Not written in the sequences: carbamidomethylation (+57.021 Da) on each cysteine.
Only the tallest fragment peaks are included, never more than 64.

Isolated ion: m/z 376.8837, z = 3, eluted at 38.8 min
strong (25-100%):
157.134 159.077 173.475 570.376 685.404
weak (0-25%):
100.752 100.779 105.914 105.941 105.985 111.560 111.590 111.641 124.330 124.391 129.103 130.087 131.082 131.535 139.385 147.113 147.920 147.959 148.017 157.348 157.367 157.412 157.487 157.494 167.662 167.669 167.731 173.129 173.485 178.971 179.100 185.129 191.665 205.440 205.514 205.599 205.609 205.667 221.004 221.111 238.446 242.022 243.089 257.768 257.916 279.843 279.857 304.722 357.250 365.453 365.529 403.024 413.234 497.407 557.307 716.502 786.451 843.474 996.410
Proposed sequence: AITGTN[Deamidated]GRPLK 0.99
Error: -0.5 ppm | Backbone bonds with an ion: 7 of 10 | Protein: DNA-directed RNA polymerase subunit beta' (rpoC, Q727C6) | Protein positions: 321-331 | Observed mass: 1127.629 Da | Order taken from the database: A1-I2, G7-R8, P9-L10
Ions assigned: 147.113 (y1), 357.250 (y3), 570.376 (y5), 685.404 (y6), 786.451 (y7), 843.474 (y8), 185.129 (b2), 129.103 (y1-18), 130.087 (y1-17), 413.234 (y8-18(2+)), 157.134 (a2)

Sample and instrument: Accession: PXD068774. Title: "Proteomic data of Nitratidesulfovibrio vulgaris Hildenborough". The biological source of the sample is Nitratidesulfovibrio vulgaris str. Hildenborough. Sample conditions: strain: Hildenborough DSM 644; material: whole cell pellet; treatment: no sulfamethoxazole; dose: 0 µM; medium: hydrogen, acetate, sulfate; time: day 31, late stationary phase; extract: tryptic digest of crude extract. Protease: trypsin. Recorded with HCD fragmentation (instrument: Orbitrap Fusion).